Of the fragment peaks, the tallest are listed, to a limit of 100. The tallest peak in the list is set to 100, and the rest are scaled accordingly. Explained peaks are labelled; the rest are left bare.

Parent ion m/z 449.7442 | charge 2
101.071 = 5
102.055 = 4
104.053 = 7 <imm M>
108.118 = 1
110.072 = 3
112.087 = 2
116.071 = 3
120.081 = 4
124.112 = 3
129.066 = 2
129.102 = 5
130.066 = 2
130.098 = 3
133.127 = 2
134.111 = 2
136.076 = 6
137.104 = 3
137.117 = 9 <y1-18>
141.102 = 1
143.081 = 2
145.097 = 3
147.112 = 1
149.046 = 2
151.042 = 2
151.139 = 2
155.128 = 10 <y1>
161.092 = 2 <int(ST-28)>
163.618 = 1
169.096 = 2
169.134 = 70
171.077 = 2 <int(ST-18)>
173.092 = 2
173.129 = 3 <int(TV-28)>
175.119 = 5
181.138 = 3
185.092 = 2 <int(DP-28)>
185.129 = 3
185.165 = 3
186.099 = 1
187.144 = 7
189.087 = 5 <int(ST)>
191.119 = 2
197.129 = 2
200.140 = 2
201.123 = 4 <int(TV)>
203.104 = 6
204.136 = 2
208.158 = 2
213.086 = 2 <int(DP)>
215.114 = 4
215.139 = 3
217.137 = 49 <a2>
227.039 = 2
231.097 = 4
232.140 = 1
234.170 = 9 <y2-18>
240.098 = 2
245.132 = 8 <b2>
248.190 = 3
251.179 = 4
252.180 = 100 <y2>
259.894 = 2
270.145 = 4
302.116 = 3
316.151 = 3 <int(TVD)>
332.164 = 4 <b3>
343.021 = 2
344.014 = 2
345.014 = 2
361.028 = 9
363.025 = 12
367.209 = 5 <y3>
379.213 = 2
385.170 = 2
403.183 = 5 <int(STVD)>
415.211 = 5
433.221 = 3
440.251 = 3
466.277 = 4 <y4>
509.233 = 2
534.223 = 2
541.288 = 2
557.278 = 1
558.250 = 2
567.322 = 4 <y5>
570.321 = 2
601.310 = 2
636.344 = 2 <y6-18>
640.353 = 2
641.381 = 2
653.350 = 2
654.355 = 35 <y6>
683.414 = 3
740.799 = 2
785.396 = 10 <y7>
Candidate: LMSTVDPK[Label:13C(6)15N(2)] (prob. 99%)
Calculated mass: 897.4721 Da; Mass error: +1.9 ppm; Intensity explained: 51%; Bond coverage: 7 of 7; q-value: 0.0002; Taxon: Homo sapiens

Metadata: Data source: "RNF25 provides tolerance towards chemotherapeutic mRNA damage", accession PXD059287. Organism(s): Homo sapiens. Sample conditions: strain: HAP1; material: cells; dose: 5 µM; time: 4 hours; extract: diGly (ubiquitin remnant) peptide enrichment. The protease here was trypsin. The measurements used Q Exactive Plus as the mass spectrometer and HCD for fragmentation.